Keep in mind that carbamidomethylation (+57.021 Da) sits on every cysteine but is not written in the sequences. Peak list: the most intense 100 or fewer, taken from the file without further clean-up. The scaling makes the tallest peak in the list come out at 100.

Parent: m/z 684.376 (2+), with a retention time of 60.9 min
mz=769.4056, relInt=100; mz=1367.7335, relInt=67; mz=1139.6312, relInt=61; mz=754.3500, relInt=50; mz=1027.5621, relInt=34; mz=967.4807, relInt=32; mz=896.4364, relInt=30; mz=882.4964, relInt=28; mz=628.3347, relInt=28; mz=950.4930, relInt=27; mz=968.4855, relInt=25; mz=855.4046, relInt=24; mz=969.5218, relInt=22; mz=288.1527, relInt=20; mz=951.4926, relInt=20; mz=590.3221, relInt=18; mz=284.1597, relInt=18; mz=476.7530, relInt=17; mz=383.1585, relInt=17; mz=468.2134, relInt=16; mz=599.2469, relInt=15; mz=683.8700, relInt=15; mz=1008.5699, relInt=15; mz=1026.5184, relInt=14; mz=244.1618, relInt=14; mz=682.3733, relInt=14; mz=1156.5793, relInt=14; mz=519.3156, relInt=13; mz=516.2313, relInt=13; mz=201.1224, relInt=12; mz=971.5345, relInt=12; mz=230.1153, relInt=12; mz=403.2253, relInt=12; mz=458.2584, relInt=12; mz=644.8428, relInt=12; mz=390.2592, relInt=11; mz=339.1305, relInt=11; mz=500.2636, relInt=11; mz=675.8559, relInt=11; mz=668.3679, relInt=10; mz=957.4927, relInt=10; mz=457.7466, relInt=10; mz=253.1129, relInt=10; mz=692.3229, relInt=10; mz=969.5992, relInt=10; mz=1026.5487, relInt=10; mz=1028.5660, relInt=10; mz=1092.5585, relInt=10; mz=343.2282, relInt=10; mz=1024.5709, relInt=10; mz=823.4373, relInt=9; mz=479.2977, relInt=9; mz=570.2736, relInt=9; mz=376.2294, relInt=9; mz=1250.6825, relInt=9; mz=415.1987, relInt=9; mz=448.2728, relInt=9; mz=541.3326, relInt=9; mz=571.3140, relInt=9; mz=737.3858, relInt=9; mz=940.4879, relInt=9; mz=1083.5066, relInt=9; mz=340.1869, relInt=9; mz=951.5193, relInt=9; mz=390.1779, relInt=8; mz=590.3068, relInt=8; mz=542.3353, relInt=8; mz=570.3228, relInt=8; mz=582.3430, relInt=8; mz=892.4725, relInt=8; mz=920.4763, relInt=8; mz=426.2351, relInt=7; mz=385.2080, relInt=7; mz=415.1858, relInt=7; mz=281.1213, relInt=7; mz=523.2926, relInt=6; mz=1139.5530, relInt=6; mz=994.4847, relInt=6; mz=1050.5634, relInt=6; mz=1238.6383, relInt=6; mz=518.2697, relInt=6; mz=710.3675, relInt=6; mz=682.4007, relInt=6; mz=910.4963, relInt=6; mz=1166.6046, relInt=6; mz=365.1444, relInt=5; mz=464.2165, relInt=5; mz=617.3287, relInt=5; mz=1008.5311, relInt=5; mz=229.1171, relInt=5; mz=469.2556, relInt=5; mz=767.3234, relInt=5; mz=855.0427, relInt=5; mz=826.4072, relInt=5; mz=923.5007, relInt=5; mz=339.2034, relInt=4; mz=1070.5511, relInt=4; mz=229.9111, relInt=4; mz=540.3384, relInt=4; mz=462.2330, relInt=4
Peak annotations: y4 448.2728, y5 519.3156, y6 682.3733, y7 769.4056, y7^2+ 385.2080, y8 882.4964, y9 969.5218, y10 1026.5487, y11 1139.6312, y11^2+ 570.3228, b2 229.1171, b9 920.4763, y3-18 343.2282, y9-18 951.5193, y9-17^2+ 476.7530, y10-18 1008.5311, y12-18 1250.6825, b7-18 668.3679, a2 201.1224, a9 892.4725, parent-17^2+ 675.8559, parent 1367.7335, SLS internal 288.1527
Likeliest peptide: VELGSLSYASTIK [confident, 99%]
PTMs: none; Elemental formula: C61H102N14O21; Share of listed intensity explained: 35%; From protein: Transporter, hydrophobe/amphiphile efflux-1 (HAE1) family (Fjoh_4131, A5FCD3); Protein positions: 266-278; Observed mass: 1366.737 Da; Order not fixed by the main ion series: V1-E2, S10-K13

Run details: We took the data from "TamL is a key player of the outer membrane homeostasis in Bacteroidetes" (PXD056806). The sample derives from Flavobacterium johnsoniae. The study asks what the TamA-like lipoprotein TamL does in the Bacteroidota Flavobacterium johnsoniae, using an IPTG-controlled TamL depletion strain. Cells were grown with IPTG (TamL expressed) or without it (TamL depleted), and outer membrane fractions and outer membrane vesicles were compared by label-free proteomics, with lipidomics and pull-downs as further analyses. Sample details: medium: CYE medium. Digestion protease: trypsin. What were the spectra measured on? timsTOF Pro.